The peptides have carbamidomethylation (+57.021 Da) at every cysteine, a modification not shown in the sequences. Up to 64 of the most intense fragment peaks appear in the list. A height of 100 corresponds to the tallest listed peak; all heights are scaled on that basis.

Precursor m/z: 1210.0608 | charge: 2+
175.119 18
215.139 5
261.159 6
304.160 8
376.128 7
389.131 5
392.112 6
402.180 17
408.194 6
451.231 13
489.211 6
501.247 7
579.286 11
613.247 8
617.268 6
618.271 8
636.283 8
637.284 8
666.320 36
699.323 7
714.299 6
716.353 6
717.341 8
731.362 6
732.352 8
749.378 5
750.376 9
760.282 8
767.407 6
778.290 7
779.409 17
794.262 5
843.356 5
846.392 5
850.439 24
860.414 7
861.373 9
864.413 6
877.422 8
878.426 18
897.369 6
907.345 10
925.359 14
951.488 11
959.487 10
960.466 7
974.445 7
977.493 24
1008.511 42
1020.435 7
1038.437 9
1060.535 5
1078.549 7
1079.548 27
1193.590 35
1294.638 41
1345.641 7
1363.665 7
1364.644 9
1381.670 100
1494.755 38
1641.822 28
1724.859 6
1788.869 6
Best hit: LTGDDEM[Oxidation]FLSTNAGTALSQFER
Certainty: almost certain
Molecular formula: C102H159N27O39S
Theoretical neutral mass: 2418.1009 Da
Error: +2.5 ppm
Matched intensity: 70%
Backbone bonds with an ion: 17 of 21
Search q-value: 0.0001
Species: Taeniopygia guttata
Measured neutral mass: 2418.107 Da
Order not shown by the fragments: L1-T2, G3-E6
Interpreted peaks:
175.119,y1
215.139,b2
261.159,int FL
304.160,y2
389.131,int TGDD
392.112,int DEM[Oxidation]
408.194,int M[Oxidation]FL
451.231,y3
579.286,y4
613.247,b6-H2O
666.320,y5
714.299,b7-CH4SO
760.282,b7-H2O
778.290,b7
779.409,y6
850.439,y7
897.369,a8
907.345,b8-H2O
925.359,b8
951.488,y8
974.445,b9-CH4SO
1008.511,y9
1020.435,b9-H2O
1038.437,b9
1079.548,y10
1193.590,y11
1294.638,y12
1363.665,y13-H2O
1364.644,y13-NH3
1381.670,y13
1494.755,y14
1641.822,y15
1724.859,y16-CH4SO
1788.869,y16

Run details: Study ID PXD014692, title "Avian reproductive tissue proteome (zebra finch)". In terms of species, the sample is from Taeniopygia guttata. Recorded for this sample: run type: fraction series; extract: RIPA buffer protein extract, SDS-PAGE in-gel tryptic digest. Protein cleavage by trypsin. Spectra were acquired by HCD fragmentation; the instrument was Q Exactive.